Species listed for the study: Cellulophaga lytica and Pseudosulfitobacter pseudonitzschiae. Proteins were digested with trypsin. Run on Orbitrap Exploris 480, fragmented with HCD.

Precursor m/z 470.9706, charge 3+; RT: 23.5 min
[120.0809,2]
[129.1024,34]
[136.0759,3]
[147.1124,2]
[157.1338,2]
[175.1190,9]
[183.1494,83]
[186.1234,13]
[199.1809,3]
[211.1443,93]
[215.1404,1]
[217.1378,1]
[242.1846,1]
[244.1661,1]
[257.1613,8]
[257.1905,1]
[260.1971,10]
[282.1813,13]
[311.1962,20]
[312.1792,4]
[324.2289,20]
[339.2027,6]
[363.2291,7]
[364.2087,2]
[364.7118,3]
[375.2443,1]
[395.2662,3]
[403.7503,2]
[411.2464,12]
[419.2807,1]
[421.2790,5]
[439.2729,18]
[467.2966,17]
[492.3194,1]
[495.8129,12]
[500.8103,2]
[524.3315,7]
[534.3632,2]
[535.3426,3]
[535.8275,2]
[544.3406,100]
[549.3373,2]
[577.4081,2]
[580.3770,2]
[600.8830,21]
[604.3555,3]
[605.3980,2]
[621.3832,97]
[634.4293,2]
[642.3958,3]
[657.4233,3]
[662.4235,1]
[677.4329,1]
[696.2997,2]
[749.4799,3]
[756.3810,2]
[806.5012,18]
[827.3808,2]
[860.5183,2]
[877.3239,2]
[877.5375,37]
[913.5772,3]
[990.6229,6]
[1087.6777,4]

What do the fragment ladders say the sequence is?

With a charge of 3+, the precursor at m/z 470.9706 amounts to 1409.890 Da as a neutral molecule.

Starting from water plus a proton (19.018), the y series reads from the C-terminus:
y1 175.1190: +156.1012 = R
y2 312.1792: +137.0602 = H
y3 411.2464: +99.0672 = V
y4 524.3315: +113.0851 = L/I
y5 621.3832: +97.0517 = P
y6 749.4799: +128.0967 = K
y7 806.5012: +57.0213 = G
y8 877.5375: +71.0363 = A
y9 990.6229: +113.0854 = L/I
y10 1087.6777: +97.0548 = P
From the end of the y ladder to the whole peptide (MH+): 323.22 = an unresolved gap

The b ions, taken from the N-terminus, build up from a proton (1.007):
b2 211.1443: +210.1370 = a gap that could be L/I + P
b3 324.2289: +113.0846 = L/I
b4 421.2790: +97.0501 = P
b5 534.3632: +113.0842 = L/I
b6 605.3980: +71.0348 = A
b7 662.4235: +57.0255 = G

These steps get as far as [210.1370]LPLAGKPLVHR, leaving the gaps open. Mass does not tell L from I, so L stands for either.

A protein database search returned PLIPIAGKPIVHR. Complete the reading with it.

PL accounts for the 210.1370 gap (calc. 210.137).
Whole peptide: calculated 1409.887 Da, measured 1409.890.

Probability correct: 99%
Explained peaks:
y1	175.1190
a2	183.1494
int(GK)	186.1234
b2	211.1443
int(AGK)	257.1613
int(PIA)	282.1813
y5++	311.1962
y2	312.1792
b3	324.2289
int(PIAG)	339.2027
y10+++	363.2291
y6++	375.2443
int(IPIA)	395.2662
y7++	403.7503
y3	411.2464
b4	421.2790
y8++	439.2729
int(PIAGK)	467.2966
b10-NH3++	492.3194
y9++	495.8129
y4	524.3315
b5	534.3632
y10-NH3++	535.8275
y10++	544.3406
a6	577.4081
y11++	600.8830
y5-NH3	604.3555
b6	605.3980
y5	621.3832
a7	634.4293
y12++	657.4233
b7	662.4235
y6	749.4799
y7	806.5012
y8-NH3	860.5183
y8	877.5375
y9	990.6229
y10	1087.6777